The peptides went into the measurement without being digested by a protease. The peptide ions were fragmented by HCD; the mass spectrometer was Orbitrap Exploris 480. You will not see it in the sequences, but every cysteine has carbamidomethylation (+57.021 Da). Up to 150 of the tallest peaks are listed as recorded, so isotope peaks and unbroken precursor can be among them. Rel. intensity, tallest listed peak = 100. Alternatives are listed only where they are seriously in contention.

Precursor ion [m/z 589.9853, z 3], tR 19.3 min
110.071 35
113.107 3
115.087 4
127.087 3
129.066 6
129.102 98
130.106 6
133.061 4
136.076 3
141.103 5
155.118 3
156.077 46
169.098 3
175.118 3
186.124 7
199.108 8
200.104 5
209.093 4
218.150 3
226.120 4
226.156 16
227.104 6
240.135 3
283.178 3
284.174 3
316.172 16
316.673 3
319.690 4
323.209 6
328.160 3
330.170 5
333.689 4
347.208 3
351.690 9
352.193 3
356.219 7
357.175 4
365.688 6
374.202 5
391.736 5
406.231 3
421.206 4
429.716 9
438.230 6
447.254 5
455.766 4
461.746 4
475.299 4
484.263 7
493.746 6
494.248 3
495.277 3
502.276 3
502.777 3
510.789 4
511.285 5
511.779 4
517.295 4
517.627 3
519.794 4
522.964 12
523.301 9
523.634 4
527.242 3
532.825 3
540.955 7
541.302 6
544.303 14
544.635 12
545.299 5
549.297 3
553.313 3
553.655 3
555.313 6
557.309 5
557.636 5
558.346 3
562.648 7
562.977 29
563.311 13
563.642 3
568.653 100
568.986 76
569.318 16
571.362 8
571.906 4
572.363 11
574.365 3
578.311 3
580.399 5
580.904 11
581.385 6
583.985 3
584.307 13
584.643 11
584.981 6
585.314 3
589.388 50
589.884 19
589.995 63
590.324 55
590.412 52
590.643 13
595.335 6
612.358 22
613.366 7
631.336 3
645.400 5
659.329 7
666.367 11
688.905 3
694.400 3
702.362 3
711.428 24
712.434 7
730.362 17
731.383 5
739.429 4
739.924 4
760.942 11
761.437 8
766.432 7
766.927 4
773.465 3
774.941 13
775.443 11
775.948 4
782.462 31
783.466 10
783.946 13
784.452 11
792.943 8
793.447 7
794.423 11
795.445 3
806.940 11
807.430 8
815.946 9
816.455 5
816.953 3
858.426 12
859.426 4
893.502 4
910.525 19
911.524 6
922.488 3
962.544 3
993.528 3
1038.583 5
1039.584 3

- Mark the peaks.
  568.653 -> precursor-CH4SO^3, 568.986 -> precursor-CH4SO^3 M+1, 156.077 -> y1, 110.071 -> Imm-H, 782.462 -> y7, 711.428 -> y6, 612.358 -> y5, 910.525 -> y8, 730.362 -> b7, 569.318 -> precursor-CH4SO^3 M+2, 584.307 -> precursor-NH3^3, 858.426 -> b8, 584.643 -> precursor-NH3^3 M+1, 806.940 -> b15^2, 666.367 -> b7-CH4SO, 794.423 -> b8-CH4SO, 783.466 -> y7 M+1, 429.716 -> b8^2, 659.329 -> b6, 712.434 -> y6 M+1, 613.366 -> y5 M+1, 484.263 -> y4, 356.219 -> y6^2, 129.066 -> b2, 584.981 -> precursor-NH3^3 M+2, 365.688 -> b7^2, 493.746 -> b9^2, 911.524 -> y8 M+1, 555.313 -> y10^2, 595.335 -> y5-NH3, 391.736 -> y7^2, 330.170 -> b6^2, 1038.583 -> y9, 447.254 -> y8-NH3^2, 511.285 -> y9-NH3^2, 510.789 -> y9-H2O^2, 859.426 -> b8 M+1, 519.794 -> y9^2, 421.206 -> b8-NH3^2, 357.175 -> b7-NH3^2, 455.766 -> y8^2, 893.502 -> y8-NH3, 583.985 -> precursor-H2O^3, 922.488 -> b9-CH4SO, 1039.584 -> y9 M+1, 328.160 -> y3, 694.400 -> y6-NH3, 631.336 -> a6, 494.248 -> b9^2 M+1, 585.314 -> precursor-NH3^3 M+3, 993.528 -> b10-CH4SO, 347.208 -> y6-H2O^2

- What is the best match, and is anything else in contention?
  AGNRM[+15.9949]LAQQAVKRTAH (confidence 99%)